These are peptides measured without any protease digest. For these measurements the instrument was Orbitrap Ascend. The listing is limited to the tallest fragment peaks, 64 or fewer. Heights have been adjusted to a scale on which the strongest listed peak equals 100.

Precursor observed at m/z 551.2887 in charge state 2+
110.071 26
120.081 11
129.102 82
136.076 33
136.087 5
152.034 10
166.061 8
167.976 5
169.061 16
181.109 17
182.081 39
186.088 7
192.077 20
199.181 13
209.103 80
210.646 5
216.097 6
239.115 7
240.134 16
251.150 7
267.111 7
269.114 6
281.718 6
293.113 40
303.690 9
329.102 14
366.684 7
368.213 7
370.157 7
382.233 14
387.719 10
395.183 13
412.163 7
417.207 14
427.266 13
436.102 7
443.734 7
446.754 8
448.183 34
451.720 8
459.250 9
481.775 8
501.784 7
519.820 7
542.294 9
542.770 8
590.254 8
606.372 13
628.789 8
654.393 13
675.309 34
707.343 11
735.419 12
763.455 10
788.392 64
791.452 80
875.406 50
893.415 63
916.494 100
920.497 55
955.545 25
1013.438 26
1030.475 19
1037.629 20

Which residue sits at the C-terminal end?
Y = tyrosine.

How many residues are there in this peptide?
It has 9 residues.

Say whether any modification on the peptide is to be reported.
No reportable modification.

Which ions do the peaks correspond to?
916.494 -> y7, 791.452 -> b7, 788.392 -> y6, 920.497 -> b8, 293.113 -> y2-H2O, 182.081 -> y1, 675.309 -> y5, 448.183 -> y3, 136.076 -> Y immonium, 110.071 -> H immonium, 169.061 -> b2-NH3, 654.393 -> b6, 427.266 -> b4, 763.455 -> a7, 387.719 -> b7-NH3²⁺, 542.770 -> prec-NH3²⁺, 251.150 -> int(IH), 186.088 -> b2, 267.111 -> int(HE), 239.115 -> int(HE-CO)

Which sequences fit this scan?
GQKINIHEY 0.99

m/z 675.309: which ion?
The ion y5 accounts for m/z 675.309: the last 5 residues (NIHEY), charge 1+.